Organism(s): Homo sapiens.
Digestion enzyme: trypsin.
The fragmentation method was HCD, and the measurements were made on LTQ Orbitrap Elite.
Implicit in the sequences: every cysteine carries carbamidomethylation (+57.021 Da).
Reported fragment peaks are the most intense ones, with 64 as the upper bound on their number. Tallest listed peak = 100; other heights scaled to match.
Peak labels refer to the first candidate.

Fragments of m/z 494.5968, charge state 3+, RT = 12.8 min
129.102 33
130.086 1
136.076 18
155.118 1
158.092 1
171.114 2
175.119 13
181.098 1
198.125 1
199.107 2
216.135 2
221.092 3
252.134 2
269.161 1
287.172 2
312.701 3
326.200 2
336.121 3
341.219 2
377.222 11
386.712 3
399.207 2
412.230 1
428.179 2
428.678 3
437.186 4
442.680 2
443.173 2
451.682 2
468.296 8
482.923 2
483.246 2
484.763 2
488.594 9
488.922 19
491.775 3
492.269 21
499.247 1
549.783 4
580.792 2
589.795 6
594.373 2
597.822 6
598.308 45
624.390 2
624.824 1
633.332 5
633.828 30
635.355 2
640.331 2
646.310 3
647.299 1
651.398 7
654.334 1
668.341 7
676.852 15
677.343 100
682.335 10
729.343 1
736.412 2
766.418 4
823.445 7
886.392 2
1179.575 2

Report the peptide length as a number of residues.
A total of 13 residues.

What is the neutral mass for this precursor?
1480.769 Da, calculated as (m/z − 1.00728) × 3.

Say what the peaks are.
y1-NH3 = 158.09 | y1 = 175.12 | b2-H2O = 198.13 | b2-NH3 = 199.11 | b2 = 216.14 | b3-H2O = 269.16 | b3 = 287.17 | y5^2+ = 312.70 | y6^2+ = 377.22 | y10^3+ = 399.21 | y4 = 468.30 | precursor-H2O^3+ = 488.59 | precursor-NH3^3+ = 488.92 | y8^2+ = 492.27 | b5 = 499.25 | y9^2+ = 549.78 | y10-NH3^2+ = 589.80 | y10^2+ = 598.31 | y5 = 624.39 | y11-H2O^2+ = 624.82 | y11^2+ = 633.83 | b12^2+ = 654.33 | y12-H2O^2+ = 668.34 | y12^2+ = 677.34 | b7 = 729.34 | y6-NH3 = 736.41

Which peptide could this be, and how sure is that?
- KSAPDTQ[Deamidated]ERPPVR	firm